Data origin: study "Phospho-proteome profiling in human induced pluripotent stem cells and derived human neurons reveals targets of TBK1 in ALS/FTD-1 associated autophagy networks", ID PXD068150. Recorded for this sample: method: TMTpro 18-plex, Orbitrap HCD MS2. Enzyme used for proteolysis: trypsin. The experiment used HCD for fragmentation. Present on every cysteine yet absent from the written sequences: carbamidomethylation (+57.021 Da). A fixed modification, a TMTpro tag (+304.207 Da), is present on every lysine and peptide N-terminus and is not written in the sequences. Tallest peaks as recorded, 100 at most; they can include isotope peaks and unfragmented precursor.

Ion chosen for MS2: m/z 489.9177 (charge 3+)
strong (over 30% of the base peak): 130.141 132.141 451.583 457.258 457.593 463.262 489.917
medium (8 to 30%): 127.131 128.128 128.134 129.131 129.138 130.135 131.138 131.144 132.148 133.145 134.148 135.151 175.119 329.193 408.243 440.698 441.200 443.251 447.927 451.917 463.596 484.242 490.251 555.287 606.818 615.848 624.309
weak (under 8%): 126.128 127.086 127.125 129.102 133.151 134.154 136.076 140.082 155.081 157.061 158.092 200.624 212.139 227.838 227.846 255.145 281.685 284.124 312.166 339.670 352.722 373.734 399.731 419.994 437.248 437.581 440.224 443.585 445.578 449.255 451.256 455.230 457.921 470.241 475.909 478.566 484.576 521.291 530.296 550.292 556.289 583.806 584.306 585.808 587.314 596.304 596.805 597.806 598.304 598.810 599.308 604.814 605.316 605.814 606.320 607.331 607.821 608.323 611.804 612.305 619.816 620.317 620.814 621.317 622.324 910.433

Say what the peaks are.
y1+ at 175.119; y3+ at 329.193; y5+ at 555.287; b3++ at 373.734; y1-NH3+ at 158.092; y2-NH3+ at 255.145; y3-NH3+ at 312.166; y4-H2O+ at 440.224; y6-H3PO4+ at 624.309; y8-H3PO4++ at 455.230; b4-H3PO4++ at 408.243; b6-H3PO4++ at 521.291; parent-H3PO4+++ at 457.258; parent-NH3+++ at 484.242; parent+++ at 489.917; int(PEG) at 284.124; reporter ion at 126.128; reporter ion at 127.125; reporter ion at 127.131; reporter ion at 128.128; reporter ion at 128.134; reporter ion at 129.131; reporter ion at 129.138; reporter ion at 130.135; reporter ion at 130.141; reporter ion at 131.138; reporter ion at 131.144; reporter ion at 132.141; reporter ion at 132.148; reporter ion at 133.145; reporter ion at 133.151; reporter ion at 134.148; reporter ion at 134.154; reporter ion at 135.151; parent-H3PO4+++ isotope at 457.593; parent-NH3+++ isotope at 484.576; parent+++ isotope at 490.251; y5+ isotope at 556.289

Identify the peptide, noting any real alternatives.
RERS(ph)PEGPR, firm

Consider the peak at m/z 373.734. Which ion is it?
The signal at m/z 373.734 is annotated b3++: the first 3 residues (RER), charge 2+.

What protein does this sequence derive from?
Chloride intracellular channel protein 6 (CLIC6, Q96NY7), residues 374 to 382.

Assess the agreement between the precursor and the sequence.
We calculate m/z 489.9178, so the error is -0.2 ppm.

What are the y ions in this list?
y1, y3 and y5.